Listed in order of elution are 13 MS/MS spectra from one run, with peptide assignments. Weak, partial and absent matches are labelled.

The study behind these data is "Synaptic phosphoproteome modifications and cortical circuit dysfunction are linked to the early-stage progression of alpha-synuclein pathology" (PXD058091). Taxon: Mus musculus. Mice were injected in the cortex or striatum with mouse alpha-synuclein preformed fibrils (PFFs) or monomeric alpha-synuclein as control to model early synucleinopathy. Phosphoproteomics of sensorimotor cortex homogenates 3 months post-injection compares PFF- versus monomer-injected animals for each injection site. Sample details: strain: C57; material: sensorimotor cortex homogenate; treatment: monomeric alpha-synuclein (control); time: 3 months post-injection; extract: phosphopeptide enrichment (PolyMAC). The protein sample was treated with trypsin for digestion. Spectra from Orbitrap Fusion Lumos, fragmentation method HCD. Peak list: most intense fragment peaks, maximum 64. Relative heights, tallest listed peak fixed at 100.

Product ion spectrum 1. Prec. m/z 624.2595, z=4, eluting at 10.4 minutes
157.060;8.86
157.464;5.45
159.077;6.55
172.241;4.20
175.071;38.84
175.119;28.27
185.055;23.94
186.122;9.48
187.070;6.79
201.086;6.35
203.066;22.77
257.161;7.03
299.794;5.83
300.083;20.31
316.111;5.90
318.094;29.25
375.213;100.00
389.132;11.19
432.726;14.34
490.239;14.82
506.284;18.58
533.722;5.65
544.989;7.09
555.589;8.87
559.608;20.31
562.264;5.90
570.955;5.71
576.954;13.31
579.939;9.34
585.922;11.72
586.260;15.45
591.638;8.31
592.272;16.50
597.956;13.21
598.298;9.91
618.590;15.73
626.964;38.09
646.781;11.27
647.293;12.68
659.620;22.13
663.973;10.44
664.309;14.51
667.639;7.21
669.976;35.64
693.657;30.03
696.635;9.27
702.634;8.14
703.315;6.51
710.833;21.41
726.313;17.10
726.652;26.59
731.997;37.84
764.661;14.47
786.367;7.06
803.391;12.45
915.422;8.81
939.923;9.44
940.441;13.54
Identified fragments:
175.12 y1+
506.28 y4+
375.21 y6++
432.73 y7++
490.24 y8++
592.27 y15+++
659.62 y17+++
702.63 y18+++
726.31 y19+++
544.99 y19++++
764.66 y20+++
203.07 b2+
318.09 b3+
389.13 b4+
646.78 y11-H3PO4++
710.83 y12-H3PO4++
803.39 y14-H3PO4++
185.06 b2-H2O+
300.08 b3-H2O+
175.07 a2+
159.08 int DA-CO
186.12 int GK
187.07 int DA
201.09 int AE
257.16 int AGK
726.65 y19+++ M+1
Proposed peptide: DSDAESDAGKKES[+79.9663]DDDSRPPHR 0.99
Modified residues: phosphorylation on S13; Precursor mass error: +1.9 ppm; Explained intensity: 55%; Organism: Mus musculus

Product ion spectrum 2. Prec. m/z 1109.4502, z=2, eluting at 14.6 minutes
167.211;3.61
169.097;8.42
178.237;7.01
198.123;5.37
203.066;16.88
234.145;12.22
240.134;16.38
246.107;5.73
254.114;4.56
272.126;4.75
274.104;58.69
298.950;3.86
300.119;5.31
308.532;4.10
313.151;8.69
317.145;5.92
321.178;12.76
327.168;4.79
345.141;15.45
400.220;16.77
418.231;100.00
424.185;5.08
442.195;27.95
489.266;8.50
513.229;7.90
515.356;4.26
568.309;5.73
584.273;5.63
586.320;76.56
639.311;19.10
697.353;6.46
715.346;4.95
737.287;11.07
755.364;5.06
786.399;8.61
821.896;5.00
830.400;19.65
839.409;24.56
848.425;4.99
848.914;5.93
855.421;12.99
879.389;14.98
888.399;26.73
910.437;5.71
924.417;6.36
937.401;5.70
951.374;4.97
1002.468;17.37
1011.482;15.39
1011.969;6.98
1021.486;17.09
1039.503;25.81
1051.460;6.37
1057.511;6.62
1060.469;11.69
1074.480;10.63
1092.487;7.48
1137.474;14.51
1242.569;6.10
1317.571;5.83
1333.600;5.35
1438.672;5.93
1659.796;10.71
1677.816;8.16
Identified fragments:
234.15 y2+
321.18 y3+
418.23 y4+
489.27 y5+
586.32 y6+
786.40 y8+
1137.47 y11+
203.07 b2+
274.10 b3+
345.14 b4+
442.20 b5+
513.23 b6+
584.27 b7+
400.22 y4-H2O+
568.31 y6-H2O+
697.35 y7-H2O+
855.42 y9-H3PO4+
1039.50 y11-H3PO4+
888.40 y18-H3PO4++
424.19 b5-H2O+
246.11 a3+
317.15 a4+
1060.47 precursor-H3PO4++
169.10 int AP
240.13 int AAP
254.11 int PSS-H2O
272.13 int PSS
327.17 int PAAS
Proposed peptide: SDAAPAASDS[+79.9663]KPSS[+79.9663]AEPAPSSK 0.50; else SDAAPAAS[+79.9663]DSKPSS[+79.9663]AEPAPSSK 0.30; else SDAAPAASDS[+79.9663]KPS[+79.9663]SAEPAPSSK 0.10; else SDAAPAAS[+79.9663]DSKPS[+79.9663]SAEPAPSSK 0.05
These differ only in where the modification sits.
Organism: Mus musculus

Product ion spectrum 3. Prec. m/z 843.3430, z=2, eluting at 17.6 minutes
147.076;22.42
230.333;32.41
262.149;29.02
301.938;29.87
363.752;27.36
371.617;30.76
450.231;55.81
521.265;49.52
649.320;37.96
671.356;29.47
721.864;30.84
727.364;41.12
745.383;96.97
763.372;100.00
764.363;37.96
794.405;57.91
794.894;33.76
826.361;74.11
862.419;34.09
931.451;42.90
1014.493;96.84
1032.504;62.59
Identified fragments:
262.15 y2+
450.23 y4+
521.27 y5+
649.32 y6+
763.37 y7+
862.42 y8+
931.45 y9-H3PO4+
1032.50 y10-H3PO4+
Proposed peptide: TSTS[+79.9663]VTS[+79.9663]VNQASTSR 0.40; else TS[+79.9663]TSVTS[+79.9663]VNQASTSR 0.30; else TST[+79.9663]SVTS[+79.9663]VNQASTSR 0.15; else T[+79.9663]STSVTS[+79.9663]VNQASTSR 0.10
These differ only in where the modification sits.
Organism: Mus musculus

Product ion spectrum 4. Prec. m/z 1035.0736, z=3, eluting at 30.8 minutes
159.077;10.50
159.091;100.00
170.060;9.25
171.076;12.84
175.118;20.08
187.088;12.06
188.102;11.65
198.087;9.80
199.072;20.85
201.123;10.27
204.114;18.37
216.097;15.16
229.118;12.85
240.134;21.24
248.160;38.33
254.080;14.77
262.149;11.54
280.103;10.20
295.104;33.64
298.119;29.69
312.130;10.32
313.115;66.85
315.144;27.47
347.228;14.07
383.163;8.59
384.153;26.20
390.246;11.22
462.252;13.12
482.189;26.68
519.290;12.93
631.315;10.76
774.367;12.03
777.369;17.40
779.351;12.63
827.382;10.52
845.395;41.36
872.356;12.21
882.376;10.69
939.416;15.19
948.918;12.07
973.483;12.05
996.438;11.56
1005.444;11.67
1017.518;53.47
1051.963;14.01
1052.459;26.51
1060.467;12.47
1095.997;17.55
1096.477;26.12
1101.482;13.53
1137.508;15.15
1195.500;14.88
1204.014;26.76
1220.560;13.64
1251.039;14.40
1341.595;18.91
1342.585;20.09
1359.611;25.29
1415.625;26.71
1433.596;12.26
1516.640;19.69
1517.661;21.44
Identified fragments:
175.12 y1+
262.15 y2+
390.25 y3+
519.29 y4+
777.37 y6+
1005.44 y8+
1220.56 y10+
631.32 y5-NH3+
1101.48 y9-H2O+
872.36 y15-NH3++
159.08 a2+
159.09 imm. W
Proposed peptide: GEWQS[+79.9663]EAQDTMKTGSS[+79.9663]TNNNEEEKSR 0.25; else GEWQSEAQDTMKT[+79.9663]GSS[+79.9663]TNNNEEEKSR 0.10; else GEWQS[+79.9663]EAQDTMKTGS[+79.9663]STNNNEEEKSR 0.10; else GEWQSEAQDTMKTGS[+79.9663]S[+79.9663]TNNNEEEKSR 0.10; else other 0.45
These differ only in where the modification sits.

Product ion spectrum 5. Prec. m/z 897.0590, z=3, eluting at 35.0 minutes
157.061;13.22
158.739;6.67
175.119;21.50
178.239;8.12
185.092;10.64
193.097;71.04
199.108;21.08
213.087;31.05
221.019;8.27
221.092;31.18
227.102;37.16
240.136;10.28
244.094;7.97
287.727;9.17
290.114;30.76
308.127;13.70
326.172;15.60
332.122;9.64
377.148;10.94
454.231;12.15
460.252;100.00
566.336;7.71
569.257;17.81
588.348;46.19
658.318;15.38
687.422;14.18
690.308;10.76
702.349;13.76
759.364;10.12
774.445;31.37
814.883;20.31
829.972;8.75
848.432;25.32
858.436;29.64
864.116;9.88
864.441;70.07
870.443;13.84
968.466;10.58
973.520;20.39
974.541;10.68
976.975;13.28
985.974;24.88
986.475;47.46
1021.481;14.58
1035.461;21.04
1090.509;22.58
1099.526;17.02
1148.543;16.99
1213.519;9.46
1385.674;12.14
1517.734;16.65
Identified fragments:
175.12 y1+
460.25 y4+
588.35 y5+
687.42 y6+
774.45 y7+
221.09 b2+
308.13 b3+
1517.73 y15-H3PO4+
759.36 y15-H3PO4++
985.97 y19-H3PO4++
290.11 b3-H2O+
377.15 b4-H2O+
193.10 a2+
326.17 int PDI
454.23 int PDIQ
569.26 int PDIQD
986.48 y19-H3PO4++ M+1
Proposed peptide: GYSSPEPDIQDSSGS[+79.9663]EAQSVKPSTR 0.35; else GYSSPEPDIQDS[+79.9663]SGSEAQSVKPSTR 0.25; else GYSSPEPDIQDSS[+79.9663]GSEAQSVKPSTR 0.25; else other 0.15
These differ only in where the modification sits.
Organism: Mus musculus

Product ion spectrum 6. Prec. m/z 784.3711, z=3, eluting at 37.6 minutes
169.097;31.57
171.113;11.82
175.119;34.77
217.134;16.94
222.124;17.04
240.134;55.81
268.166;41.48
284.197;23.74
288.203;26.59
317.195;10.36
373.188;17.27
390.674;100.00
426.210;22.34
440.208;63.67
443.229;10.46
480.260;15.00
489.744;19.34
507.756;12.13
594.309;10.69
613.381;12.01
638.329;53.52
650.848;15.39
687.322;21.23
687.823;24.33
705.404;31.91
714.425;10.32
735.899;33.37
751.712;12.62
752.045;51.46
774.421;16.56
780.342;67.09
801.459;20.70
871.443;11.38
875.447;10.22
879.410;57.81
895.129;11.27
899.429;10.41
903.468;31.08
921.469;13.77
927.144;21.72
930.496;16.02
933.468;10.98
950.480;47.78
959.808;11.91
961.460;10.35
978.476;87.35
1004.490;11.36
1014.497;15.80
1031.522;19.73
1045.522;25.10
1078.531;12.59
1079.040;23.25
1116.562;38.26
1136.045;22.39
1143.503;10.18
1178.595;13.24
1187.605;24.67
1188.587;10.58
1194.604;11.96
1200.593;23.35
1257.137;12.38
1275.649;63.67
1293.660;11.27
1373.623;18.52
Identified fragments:
175.12 y1+
317.20 y3+
480.26 y4+
705.40 y6+
1373.62 y11+
687.32 y11++
780.34 b6+
390.67 b6++
879.41 b7+
440.21 b7++
978.48 b8+
489.74 b8++
774.42 y7-H3PO4+
903.47 y8-H3PO4+
1031.52 y9-H3PO4+
1178.60 y10-H3PO4+
1275.65 y11-H3PO4+
638.33 y11-H3PO4++
899.43 y15-NH3++
961.46 b8-NH3+
1004.49 b17-H3PO4++
950.48 a8+
751.71 precursor-H3PO4+++
373.19 int PFQ
687.82 y11++ M+1
Proposed peptide: NHREQDVVPFQES[+79.9663]PKYAAR 0.99
Modified residues: phosphorylation on S13; Precursor mass error: +2.5 ppm; Explained intensity: 53%; Organism: Mus musculus

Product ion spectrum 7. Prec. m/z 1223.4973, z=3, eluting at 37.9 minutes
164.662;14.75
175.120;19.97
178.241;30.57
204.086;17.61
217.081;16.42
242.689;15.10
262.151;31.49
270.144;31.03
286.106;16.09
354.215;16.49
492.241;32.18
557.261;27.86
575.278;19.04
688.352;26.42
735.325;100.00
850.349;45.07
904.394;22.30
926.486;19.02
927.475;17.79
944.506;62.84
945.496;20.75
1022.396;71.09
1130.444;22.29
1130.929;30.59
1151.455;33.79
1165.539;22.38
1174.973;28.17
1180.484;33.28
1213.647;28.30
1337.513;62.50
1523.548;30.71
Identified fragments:
175.12 y1+
262.15 y2+
492.24 y4+
735.33 y7+
850.35 y8+
1022.40 y10+
1151.46 y11+
1337.51 y13+
1523.55 y15+
575.28 b6+
688.35 b7+
944.51 b9+
1213.65 b12+
557.26 b6-H2O+
926.49 b9-H2O+
927.48 b9-NH3+
217.08 int SE
270.14 int PAT
354.22 int KQP
Proposed peptide: LSESSALKQPATPTAAES[+79.9663]S[+79.9663]EGEGEEGDDGGETESR 0.35; else LSESSALKQPATPT[+79.9663]AAESS[+79.9663]EGEGEEGDDGGETESR 0.20; else LSESSALKQPATPT[+79.9663]AAES[+79.9663]SEGEGEEGDDGGETESR 0.15; else LSESSALKQPAT[+79.9663]PTAAESS[+79.9663]EGEGEEGDDGGETESR 0.05; else other 0.25
These differ only in where the modification sits.

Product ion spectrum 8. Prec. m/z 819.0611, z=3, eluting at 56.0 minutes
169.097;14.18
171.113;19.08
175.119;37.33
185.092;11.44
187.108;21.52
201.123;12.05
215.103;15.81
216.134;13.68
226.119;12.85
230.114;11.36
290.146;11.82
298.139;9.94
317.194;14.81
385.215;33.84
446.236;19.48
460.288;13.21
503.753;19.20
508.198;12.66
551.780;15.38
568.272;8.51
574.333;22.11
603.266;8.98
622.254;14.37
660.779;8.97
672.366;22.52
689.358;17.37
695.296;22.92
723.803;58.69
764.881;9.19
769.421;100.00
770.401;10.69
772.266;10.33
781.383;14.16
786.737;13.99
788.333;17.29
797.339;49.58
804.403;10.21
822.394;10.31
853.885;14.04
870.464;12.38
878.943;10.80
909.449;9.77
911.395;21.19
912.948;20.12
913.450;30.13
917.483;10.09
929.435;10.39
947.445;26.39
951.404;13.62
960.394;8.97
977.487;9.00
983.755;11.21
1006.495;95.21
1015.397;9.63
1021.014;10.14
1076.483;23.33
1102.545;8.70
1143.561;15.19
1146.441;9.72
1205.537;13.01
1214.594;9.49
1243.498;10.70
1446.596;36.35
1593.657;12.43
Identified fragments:
175.12 y1+
290.15 y2+
781.38 y6+
909.45 y7+
1006.50 y8+
503.75 y8++
1143.56 y9+
1214.59 y10+
171.11 b2+
912.95 y16-H3PO4++
911.40 b8-NH3+
913.45 y16-H3PO4++ M+1
Proposed peptide: AVFSKS[+79.9663]LDIAEAHPQFSKEDR 0.85; else other 0.15
Modified residues: phosphorylation on S6; Precursor mass error: +1.4 ppm; Explained intensity: 25%; Organism: Mus musculus

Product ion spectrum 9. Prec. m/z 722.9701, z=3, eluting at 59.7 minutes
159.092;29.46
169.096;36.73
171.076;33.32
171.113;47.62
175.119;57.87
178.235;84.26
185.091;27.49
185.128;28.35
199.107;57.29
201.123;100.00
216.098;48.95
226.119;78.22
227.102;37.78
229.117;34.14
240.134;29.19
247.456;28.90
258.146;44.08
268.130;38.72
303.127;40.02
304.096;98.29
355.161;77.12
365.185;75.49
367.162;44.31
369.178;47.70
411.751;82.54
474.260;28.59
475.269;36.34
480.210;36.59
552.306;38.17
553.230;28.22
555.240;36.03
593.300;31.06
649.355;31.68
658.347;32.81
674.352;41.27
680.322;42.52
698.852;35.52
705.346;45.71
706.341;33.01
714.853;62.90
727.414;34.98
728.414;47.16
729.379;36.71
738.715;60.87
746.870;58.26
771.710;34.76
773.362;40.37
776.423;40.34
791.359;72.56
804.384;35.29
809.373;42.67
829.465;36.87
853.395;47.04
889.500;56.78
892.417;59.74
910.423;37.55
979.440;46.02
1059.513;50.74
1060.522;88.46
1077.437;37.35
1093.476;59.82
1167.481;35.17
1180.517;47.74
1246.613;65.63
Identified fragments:
365.19 y3+
480.21 y4+
593.30 y5+
680.32 y6+
809.37 y7+
910.42 y8+
1077.44 y9+
304.10 b3+
791.36 y7-H2O+
892.42 y8-H2O+
979.44 y9-H3PO4+
1093.48 y10-H3PO4+
1180.52 y11-H3PO4+
240.13 int SGL-H2O
258.15 int SGL
Proposed peptide: GDMISQSGLSNS[+79.9663]TESLDSMK 0.75; else GDMISQSGLS[+79.9663]NSTESLDSMK 0.10; else GDMISQSGLSNST[+79.9663]ESLDSMK 0.05
These differ only in where the modification sits.
Organism: Mus musculus

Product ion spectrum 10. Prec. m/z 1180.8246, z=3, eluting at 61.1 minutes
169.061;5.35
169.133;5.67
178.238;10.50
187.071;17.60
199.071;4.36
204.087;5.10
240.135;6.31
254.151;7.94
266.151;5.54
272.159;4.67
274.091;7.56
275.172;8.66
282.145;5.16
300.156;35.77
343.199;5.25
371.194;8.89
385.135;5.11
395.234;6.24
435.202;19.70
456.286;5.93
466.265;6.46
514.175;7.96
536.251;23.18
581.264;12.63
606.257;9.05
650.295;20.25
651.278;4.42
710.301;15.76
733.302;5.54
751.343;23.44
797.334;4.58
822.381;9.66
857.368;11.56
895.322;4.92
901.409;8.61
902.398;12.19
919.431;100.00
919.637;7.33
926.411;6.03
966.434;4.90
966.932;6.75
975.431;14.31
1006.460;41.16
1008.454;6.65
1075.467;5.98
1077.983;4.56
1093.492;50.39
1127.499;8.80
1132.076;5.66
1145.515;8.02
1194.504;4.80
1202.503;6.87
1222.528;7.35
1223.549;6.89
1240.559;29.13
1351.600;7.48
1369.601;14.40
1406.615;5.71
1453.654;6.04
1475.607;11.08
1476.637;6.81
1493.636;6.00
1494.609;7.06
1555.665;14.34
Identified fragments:
275.17 y3+
435.20 y4+
536.25 y5+
650.30 y6+
751.34 y7+
822.38 y8+
919.43 y9+
1006.46 y10+
1093.49 y11+
1240.56 y12+
1369.60 y13+
1555.67 y15+
187.07 b2+
300.16 b3+
1145.52 b10+
1406.62 b12+
1493.64 b13+
901.41 y9-H2O+
902.40 y9-NH3+
1075.47 y11-H2O+
1223.55 y12-NH3+
1351.60 y13-H2O+
975.43 y19-H3PO4++
169.06 b2-H2O+
282.15 b3-H2O+
395.23 b4-H2O+
466.27 b5-H2O+
1127.50 b10-H2O+
1475.61 b13-H2O+
1494.61 b27-NH3++
272.16 a3+
Proposed peptide: EGILADC[+57.0215]EKETC[+57.0215]SPVS[+79.9663]EGEEFSSPATNTC[+57.0215]GAK 0.85; else EGILADC[+57.0215]EKETC[+57.0215]S[+79.9663]PVSEGEEFSSPATNTC[+57.0215]GAK 0.10
These differ only in where the modification sits.
Modified residues: carbamidomethylation on C7, carbamidomethylation on C12, phosphorylation on S16 and carbamidomethylation on C29; Precursor mass error: +2.9 ppm; Explained intensity: 70%; Organism: Mus musculus

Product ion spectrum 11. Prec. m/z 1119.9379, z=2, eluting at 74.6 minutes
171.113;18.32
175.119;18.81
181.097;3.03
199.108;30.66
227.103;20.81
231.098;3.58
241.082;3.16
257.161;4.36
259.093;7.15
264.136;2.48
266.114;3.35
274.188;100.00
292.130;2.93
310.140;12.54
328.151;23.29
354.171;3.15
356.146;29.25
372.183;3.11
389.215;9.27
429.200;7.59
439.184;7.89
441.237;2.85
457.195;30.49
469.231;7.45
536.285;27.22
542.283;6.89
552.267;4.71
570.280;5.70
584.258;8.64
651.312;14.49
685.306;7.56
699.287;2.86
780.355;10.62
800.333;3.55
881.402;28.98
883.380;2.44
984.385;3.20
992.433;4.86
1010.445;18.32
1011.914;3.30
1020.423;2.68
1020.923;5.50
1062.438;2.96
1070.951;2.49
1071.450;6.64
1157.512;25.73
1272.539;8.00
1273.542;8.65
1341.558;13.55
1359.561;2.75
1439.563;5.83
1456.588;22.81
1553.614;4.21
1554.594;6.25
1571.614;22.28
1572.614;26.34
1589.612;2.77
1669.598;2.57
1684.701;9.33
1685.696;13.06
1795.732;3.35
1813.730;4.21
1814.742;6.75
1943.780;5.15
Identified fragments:
175.12 y1+
274.19 y2+
389.22 y3+
536.29 y4+
651.31 y5+
780.36 y6+
881.40 y7+
1010.45 y8+
1157.51 y9+
1272.54 y10+
1669.60 y13+
199.11 b2+
328.15 b3+
457.20 b4+
570.28 b5+
685.31 b6+
800.33 b7+
257.16 y2-NH3+
992.43 y8-H2O+
1341.56 y11-H3PO4+
1456.59 y12-H3PO4+
1571.61 y13-H3PO4+
1684.70 y14-H3PO4+
1813.73 y15-H3PO4+
1020.42 y17-H3PO4++
181.10 b2-H2O+
310.14 b3-H2O+
439.18 b4-H2O+
552.27 b5-H2O+
984.39 b9-H3PO4+
171.11 a2+
429.20 a4+
542.28 a5+
1070.95 precursor-H3PO4++
227.10 int PE
231.10 int ET
241.08 int EE-H2O
259.09 int EE
356.15 int PEE
469.23 int PEEL
584.26 int PEELD
699.29 int PEELDD
1020.92 y17-H3PO4++ M+1
1273.54 y10+ M+1
1572.61 y13-H3PO4+ M+1
1685.70 y14-H3PO4+ M+1
1814.74 y15-H3PO4+ M+1
Proposed peptide: TPEELDDS[+79.9663]DFETEDFDVR 0.99
Modified residues: phosphorylation on S8; Precursor mass error: +3.9 ppm; Explained intensity: 91%; Organism: Mus musculus

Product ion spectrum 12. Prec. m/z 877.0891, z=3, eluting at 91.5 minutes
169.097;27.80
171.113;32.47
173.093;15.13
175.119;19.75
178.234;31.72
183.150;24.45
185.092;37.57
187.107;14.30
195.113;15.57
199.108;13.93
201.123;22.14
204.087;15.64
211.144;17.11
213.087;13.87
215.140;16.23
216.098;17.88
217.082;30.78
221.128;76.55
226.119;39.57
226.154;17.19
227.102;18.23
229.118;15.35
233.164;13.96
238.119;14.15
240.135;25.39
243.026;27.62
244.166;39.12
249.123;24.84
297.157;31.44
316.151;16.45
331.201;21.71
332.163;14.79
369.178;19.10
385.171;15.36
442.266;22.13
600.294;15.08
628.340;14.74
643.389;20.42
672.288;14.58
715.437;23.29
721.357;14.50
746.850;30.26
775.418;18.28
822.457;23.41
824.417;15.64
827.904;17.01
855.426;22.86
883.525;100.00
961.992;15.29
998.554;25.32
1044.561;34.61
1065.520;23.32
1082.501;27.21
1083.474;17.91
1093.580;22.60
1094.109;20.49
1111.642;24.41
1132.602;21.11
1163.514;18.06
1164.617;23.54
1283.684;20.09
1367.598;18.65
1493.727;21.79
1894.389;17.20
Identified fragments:
244.17 y2+
331.20 y3+
715.44 y7+
883.53 y9+
442.27 y9++
998.55 y10+
1111.64 y11+
171.11 b2+
226.15 y2-H2O+
240.14 b3-H3PO4+
369.18 b4-H3PO4+
226.12 int PAG
316.15 int SLD
Proposed peptide: AVS[+79.9663]EVS[+79.9663]INRSLDSLDPAGLLTSPK 0.25; else AVSEVS[+79.9663]INRSLDS[+79.9663]LDPAGLLTSPK 0.15; else AVSEVS[+79.9663]INRS[+79.9663]LDSLDPAGLLTSPK 0.15; else AVS[+79.9663]EVSINRSLDS[+79.9663]LDPAGLLTSPK 0.15; else other 0.30
These differ only in where the modification sits.

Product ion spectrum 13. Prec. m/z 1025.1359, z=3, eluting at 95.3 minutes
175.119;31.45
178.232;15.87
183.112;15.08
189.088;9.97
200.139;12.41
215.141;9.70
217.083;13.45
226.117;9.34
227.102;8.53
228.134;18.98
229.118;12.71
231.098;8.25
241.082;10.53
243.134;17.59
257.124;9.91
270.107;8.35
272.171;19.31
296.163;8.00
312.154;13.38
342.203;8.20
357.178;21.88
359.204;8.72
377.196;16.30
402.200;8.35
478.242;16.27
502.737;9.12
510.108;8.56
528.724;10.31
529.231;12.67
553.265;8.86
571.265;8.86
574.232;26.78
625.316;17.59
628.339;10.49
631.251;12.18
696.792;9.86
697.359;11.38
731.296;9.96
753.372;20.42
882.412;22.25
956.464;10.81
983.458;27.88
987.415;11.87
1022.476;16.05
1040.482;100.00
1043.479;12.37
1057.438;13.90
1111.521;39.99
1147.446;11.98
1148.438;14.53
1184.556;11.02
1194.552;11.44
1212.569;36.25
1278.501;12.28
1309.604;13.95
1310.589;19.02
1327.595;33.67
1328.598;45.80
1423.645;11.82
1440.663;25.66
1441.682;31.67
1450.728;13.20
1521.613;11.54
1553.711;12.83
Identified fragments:
175.12 y1+
377.20 y3+
478.24 y4+
625.32 y5+
753.37 y6+
882.41 y7+
983.46 y8+
1040.48 y9+
1111.52 y10+
1212.57 y11+
1327.60 y12+
1440.66 y13+
1423.65 y24++
228.13 b2+
357.18 b3+
571.27 b5+
731.30 b6+
987.42 b8+
1147.45 b9+
1278.50 b10+
1022.48 y9-H2O+
1194.55 y11-H2O+
553.27 b5-H2O+
200.14 a2+
189.09 int DT-CO
215.14 int LE-CO
217.08 int DT
229.12 int VE
231.10 int TE
243.13 int LE
257.12 int QQ
342.20 int ILD
1328.60 y12+ M+1
Proposed peptide: QVEVDC[+57.0215]QQC[+57.0215]MLEILDTAGTEQFTAMR 0.98
Modified residues: carbamidomethylation on C6 and carbamidomethylation on C9; Precursor mass error: +6.4 ppm; Explained intensity: 63%; Organism: Mus musculus